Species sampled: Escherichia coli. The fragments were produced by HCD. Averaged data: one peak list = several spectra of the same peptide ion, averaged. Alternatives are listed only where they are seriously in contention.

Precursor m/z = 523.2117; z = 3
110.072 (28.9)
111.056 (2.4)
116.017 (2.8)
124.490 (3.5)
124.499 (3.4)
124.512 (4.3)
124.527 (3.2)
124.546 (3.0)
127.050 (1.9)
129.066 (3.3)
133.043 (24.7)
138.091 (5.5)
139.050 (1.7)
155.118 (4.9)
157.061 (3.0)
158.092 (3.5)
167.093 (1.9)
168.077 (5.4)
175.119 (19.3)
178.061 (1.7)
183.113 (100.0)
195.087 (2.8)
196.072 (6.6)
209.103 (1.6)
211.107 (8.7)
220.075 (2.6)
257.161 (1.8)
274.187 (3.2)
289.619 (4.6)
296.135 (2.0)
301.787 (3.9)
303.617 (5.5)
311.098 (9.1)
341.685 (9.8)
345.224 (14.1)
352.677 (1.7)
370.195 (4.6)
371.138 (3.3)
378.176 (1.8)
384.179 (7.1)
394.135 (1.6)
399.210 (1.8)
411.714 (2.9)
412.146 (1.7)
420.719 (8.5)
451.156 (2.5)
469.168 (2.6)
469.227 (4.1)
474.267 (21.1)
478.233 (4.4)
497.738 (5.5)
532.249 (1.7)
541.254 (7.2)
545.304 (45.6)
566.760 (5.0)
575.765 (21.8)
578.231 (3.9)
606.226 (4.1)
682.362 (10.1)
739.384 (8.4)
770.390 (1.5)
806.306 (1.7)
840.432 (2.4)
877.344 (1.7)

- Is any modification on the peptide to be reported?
  Yes, the following: carbamidomethylation on C3 and phosphorylation on S4.

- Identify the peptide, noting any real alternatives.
  EVC[Carbamidomethyl]S[Phospho]GDTGHAEAVR, probability 90% / EVC[Carbamidomethyl]SGDT[Phospho]GHAEAVR, probability 10%

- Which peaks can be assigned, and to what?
  175.119 is y1 +R, 274.187 is y2 +V, 345.224 is y3 +A, 474.267 is y4 +E, 545.304 is y5 +A, 682.362 is y6 +H, 341.685 is y6 2+, 739.384 is y7 +G, 370.195 is y7 2+, 840.432 is y8 +T, 420.719 is y8 2+, 478.233 is y9 2+ +D, 158.092 is y1-NH3, 257.161 is y2-NH3, 411.714 is y8-H2O 2+, 469.227 is y9-H2O 2+, 497.738 is y10-H2O 2+, 541.254 is y11-H3PO4 2+, 211.107 is b2-H2O, 371.138 is b3-H2O, 167.093 is internal GH-CO, 195.087 is internal GH, 209.103 is internal HA, 296.135 is internal TGH, 110.072 is imm H, 133.043 is imm C(cam)

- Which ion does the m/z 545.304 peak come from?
  Identity of m/z 545.304: y5 - the last 5 residues (AEAVR), charge 1+.